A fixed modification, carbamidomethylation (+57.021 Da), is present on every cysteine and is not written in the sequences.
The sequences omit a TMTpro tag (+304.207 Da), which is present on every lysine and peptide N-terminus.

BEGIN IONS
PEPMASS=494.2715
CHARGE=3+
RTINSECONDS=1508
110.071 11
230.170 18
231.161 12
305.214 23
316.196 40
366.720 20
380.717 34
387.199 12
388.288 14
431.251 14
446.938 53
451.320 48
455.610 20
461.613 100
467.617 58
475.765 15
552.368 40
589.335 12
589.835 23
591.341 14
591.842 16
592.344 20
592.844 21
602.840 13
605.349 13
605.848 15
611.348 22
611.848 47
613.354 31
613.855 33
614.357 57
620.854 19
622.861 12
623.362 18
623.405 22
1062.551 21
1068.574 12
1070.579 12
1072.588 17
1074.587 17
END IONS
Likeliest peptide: RTS[+79.9663]EATK [80%]; alternatively RT[+79.9663]SEATK [15%]
The site of the modification is ambiguous.
Taxon: Mus musculus | Observed mass: 1479.793 Da
Peak annotations for the first candidate: [(461.613, "p-H3PO4^3"), (451.320, "y1"), (552.368, "y2"), (316.196, "b3-H3PO4^2"), (380.717, "b4-H3PO4^2"), (305.214, "whole tag"), (623.405, "y3"), (231.161, "b1^2")]

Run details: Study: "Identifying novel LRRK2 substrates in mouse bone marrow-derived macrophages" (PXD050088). Taxon: Mus musculus. Cells lysed in urea buffer, reduced, alkylated, digested with LysC and trypsin, TMTpro 16-plex labelled and pooled. Phosphopeptides enriched by sequential metal oxide affinity chromatography (SMOAC), basic reversed-phase fractionated, analysed on an Orbitrap Eclipse with HCD MS2 or SPS MS3. Experimental condition: material: bone marrow-derived macrophages. Peptides were generated by digestion with trypsin. Instrument used: Orbitrap Eclipse. Fragmentation used: HCD.